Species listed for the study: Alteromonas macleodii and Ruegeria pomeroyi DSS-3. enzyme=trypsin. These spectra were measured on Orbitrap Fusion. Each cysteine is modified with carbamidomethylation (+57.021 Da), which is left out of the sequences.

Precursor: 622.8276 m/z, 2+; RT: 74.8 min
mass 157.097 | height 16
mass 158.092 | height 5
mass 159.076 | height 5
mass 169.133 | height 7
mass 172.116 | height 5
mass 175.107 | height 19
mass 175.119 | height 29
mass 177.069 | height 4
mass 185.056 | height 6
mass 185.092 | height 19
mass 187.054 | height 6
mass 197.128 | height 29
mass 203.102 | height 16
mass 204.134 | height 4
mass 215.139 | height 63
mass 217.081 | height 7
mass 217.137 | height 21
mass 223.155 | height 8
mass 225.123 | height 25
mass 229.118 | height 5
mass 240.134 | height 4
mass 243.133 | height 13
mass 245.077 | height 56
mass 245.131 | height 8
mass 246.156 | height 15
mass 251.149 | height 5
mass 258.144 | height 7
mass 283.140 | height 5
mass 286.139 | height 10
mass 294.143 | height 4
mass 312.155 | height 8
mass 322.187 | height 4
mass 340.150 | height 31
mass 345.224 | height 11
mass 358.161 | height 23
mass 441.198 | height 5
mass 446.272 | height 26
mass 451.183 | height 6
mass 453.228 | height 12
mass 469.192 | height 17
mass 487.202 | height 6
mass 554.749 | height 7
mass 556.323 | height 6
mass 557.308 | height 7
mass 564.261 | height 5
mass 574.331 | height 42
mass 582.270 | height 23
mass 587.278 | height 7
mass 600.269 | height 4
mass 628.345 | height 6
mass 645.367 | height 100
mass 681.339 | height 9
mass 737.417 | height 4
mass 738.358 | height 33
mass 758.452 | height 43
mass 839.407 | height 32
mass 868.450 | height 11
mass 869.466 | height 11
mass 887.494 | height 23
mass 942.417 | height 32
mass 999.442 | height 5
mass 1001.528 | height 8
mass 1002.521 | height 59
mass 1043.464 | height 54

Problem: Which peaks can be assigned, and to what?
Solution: 175.119 y1, 246.156 y2, 345.224 y3, 446.272 y4, 574.331 y5, 645.367 y6, 758.452 y7, 887.494 y8, 1002.521 y9, 243.133 b2, 358.161 b3, 487.202 b4, 158.092 y1-NH3, 556.323 y5-H2O, 557.308 y5-NH3, 628.345 y6-NH3, 225.123 b2-H2O, 340.150 b3-H2O, 469.192 b4-H2O, 215.139 a2, 217.081 int(DE-CO), 229.118 int(LD), 245.077 int(DE)

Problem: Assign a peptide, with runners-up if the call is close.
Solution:
#1 ELDELAQTVAR 0.99

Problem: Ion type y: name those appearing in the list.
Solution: y1, y2, y3, y4, y5, y6, y7, y8 and y9.